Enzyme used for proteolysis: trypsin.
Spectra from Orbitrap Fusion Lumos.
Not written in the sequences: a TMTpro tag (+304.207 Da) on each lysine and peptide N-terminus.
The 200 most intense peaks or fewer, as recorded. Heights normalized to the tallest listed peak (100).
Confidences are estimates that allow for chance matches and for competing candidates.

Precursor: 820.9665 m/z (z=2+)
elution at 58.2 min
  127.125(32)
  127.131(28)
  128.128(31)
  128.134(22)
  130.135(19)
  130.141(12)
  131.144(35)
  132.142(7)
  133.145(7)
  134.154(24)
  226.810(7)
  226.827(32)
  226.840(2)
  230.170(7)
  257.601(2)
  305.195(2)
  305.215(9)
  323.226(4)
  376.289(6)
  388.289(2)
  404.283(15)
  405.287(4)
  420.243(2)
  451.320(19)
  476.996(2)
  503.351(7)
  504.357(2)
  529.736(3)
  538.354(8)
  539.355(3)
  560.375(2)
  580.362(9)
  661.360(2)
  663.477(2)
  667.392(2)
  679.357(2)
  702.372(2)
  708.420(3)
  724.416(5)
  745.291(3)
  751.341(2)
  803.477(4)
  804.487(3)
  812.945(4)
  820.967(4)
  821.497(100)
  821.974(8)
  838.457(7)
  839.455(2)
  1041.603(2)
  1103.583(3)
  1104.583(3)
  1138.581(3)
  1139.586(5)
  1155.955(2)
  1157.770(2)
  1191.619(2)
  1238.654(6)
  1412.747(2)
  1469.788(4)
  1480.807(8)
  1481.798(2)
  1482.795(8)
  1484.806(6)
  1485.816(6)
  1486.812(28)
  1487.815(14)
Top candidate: VVGGWNGESK
P(correct): 0.99
Alternative assignments: nothing close
Modifications: only the fixed ones; Chemical formula: C61[13C]14H119N15[15N]4O21; Calculated monoisotopic mass: 1639.9179 Da; Share of listed intensity explained: 52%; Cleavages seen: 8 of 9
Peaks accounted for: 131.144 (reporter); 127.125 (reporter); 128.128 (reporter); 127.131 (reporter); 134.154 (reporter); 128.134 (reporter); 451.320 (y(1)); 130.135 (reporter); 404.283 (b(1)); 130.141 (reporter); 305.215 (whole tag); 538.354 (y(2)); 133.145 (reporter); 132.142 (reporter); 503.351 (b(2)); 838.457 (y(5)); 376.289 (a(1)); 724.416 (y(4)); 405.287 (b(1) iso1); 820.967 (parent(2+)); 803.477 (b(5)); 1138.581 (y(8)); 804.487 (b(5) iso1); 539.355 (y(2) iso1); 1103.583 (b(8)); 1104.583 (b(8) iso1); 839.455 (y(5) iso1); 504.357 (b(2) iso1); 560.375 (b(3)); 667.392 (y(3))